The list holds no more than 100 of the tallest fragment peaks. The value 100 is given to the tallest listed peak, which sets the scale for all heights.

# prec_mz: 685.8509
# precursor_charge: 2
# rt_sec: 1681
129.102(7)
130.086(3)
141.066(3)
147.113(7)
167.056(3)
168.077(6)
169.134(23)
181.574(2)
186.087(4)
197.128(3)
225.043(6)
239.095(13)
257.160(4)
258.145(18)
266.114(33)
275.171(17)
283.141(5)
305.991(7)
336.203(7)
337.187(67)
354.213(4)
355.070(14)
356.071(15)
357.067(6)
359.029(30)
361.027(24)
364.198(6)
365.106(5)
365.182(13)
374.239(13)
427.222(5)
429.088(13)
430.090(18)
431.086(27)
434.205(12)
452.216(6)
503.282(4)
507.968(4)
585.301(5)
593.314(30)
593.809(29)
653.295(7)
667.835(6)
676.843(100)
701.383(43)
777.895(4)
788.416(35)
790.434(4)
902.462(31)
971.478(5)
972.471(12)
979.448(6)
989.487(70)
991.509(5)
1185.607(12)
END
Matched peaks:
129.102  y1-H2O
130.086  y1-NH3
147.113  y1
168.077  b2-H2O
169.134  int PV-CO
186.087  b2
197.128  int PV
257.160  y2-H2O
258.145  y2-NH3
266.114  b3-NH3
275.171  y2
283.141  b3
364.198  b4-H2O
365.182  b4-NH3
374.239  y3
452.216  b5-NH3
503.282  y4
593.314  y11++
653.295  b7-NH3
676.843  parent-H2O++
701.383  y6
788.416  y7
902.462  y8
971.478  y9-H2O
972.471  y9-NH3
979.448  b10-H2O
989.487  y9
1185.607  y11
ID: QGPVSNSPTEVQK 0.99
Mods: none
Formula: C57H95N17O22
Precursor error: +2.5 ppm
Source protein: Solute carrier family 22 member 16 (SLC22A16, Q86VW1)
Location: 331-343
Organism: Homo sapiens
Stretches of unproven order: Q1-G2, P8-T9

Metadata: Species sampled: Homo sapiens. Fragmentation | HCD.